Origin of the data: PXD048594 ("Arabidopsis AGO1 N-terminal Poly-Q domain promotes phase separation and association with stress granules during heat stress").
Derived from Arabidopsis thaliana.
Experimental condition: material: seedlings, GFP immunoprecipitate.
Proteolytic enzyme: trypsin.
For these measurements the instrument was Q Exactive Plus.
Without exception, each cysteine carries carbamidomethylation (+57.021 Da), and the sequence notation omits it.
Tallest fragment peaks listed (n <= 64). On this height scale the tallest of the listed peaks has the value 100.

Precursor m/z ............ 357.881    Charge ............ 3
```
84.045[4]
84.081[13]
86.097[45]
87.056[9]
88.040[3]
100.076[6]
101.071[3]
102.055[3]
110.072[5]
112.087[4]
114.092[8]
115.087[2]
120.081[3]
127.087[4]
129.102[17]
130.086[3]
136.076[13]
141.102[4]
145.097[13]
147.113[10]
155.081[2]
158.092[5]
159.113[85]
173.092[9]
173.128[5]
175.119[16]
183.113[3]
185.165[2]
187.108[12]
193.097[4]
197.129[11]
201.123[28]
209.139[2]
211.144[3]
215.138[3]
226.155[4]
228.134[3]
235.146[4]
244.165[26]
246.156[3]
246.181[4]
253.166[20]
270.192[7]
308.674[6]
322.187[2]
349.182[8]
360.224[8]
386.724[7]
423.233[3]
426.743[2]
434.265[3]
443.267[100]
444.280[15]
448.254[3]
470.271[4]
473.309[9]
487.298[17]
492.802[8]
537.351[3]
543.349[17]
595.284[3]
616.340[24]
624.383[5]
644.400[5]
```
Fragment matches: y(1) +R 175.119, y(3) +SS 349.182, y(4) +V 448.254, y(6) +PA 616.340, y(6) 2+ 308.674, y(7) 2+ +R 386.724, y(8) 2+ +L 443.267, y(9) 2+ +V 492.802, b(2) +SV 187.108, b(6) 624.383, y(1)-NH3 158.092, y(8)-H2O 2+ 434.265, a(2) 159.113, int LR 270.192, L/I immonium 86.097, R-NH3 immonium 112.087
Assignment: SVLRPAVSSR (confidence 99%)
PTMs: none
Theoretical neutral mass: 1070.6196 Da
From protein: 23.6 kDa heat shock protein, mitochondrial (HSP23.6, Q96331)
Taxon: Arabidopsis thaliana
Neutral mass: 1070.621 Da